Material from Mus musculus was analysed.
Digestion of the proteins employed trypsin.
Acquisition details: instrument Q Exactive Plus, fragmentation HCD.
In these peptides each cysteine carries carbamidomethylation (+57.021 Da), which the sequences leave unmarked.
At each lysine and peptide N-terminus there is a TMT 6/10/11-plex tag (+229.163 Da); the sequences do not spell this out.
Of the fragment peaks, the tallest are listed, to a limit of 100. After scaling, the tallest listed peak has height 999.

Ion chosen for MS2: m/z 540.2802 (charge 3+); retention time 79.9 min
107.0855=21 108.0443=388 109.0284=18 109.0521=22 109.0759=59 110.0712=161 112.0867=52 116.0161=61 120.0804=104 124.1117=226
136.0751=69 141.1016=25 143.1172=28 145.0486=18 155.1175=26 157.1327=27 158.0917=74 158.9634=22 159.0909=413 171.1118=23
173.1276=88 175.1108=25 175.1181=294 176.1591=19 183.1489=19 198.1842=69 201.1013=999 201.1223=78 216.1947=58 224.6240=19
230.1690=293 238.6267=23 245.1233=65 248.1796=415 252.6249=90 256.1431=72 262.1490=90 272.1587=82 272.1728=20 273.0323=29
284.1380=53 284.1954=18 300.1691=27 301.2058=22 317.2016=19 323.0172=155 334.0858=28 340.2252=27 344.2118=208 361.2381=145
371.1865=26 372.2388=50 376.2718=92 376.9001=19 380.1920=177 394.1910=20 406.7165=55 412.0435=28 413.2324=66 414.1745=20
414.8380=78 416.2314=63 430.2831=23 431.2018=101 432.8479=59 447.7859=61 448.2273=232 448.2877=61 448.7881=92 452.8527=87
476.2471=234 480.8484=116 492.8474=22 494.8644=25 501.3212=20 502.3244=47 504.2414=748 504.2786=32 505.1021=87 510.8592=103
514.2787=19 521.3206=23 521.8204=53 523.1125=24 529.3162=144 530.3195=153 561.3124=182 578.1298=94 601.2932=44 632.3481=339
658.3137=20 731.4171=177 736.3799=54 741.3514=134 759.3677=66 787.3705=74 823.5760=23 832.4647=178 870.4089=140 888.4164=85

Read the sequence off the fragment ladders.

Converting the precursor at m/z 540.2802 (3+) to neutral mass gives 1617.819 Da.

y ions read from the C-terminal end; the starting point is water plus a proton (19.018):
y1 175.1181: +156.1003 = R
y2 262.1490: +87.0309 = S
y3 448.2273: +186.0783 = W
y4 561.3124: +113.0851 = L/I
y5 632.3481: +71.0357 = A
y6 731.4171: +99.0690 = V
y7 832.4647: +101.0476 = T
Final y -> MH+: 786.36 = a gap of unknown composition

b-ion series, N-terminus onward, starting at 1.007 (a proton):
b1 344.2118: +343.2045 = N with the terminal +229.16
b2 504.2414: +160.0296 = C(+57.02)
b3 601.2932: +97.0518 = P
b4 787.3705: +186.0773 = W
b5 888.4164: +101.0459 = T

NCPWTVALWSR matches; calculated mass 1617.829 Da. The mass differences alone cannot distinguish L from I.

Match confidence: 99%
Ion assignments: Imm-R-NH3 at 112.0867; y1-NH3 at 158.0917; Imm-W at 159.0909; y1 at 175.1181; cleaved tag at 230.1690; y2-NH3 at 245.1233; y2 at 262.1490; internal TVA at 272.1587; internal VAL at 284.1954; b1 at 344.2118; y3-NH3 at 431.2018; y3 at 448.2273; a2 at 476.2471; b2 at 504.2414; y4 at 561.3124; b3 at 601.2932; y5 at 632.3481; y6 at 731.4171; b4 at 787.3705; y7 at 832.4647; b5-H2O at 870.4089; b5 at 888.4164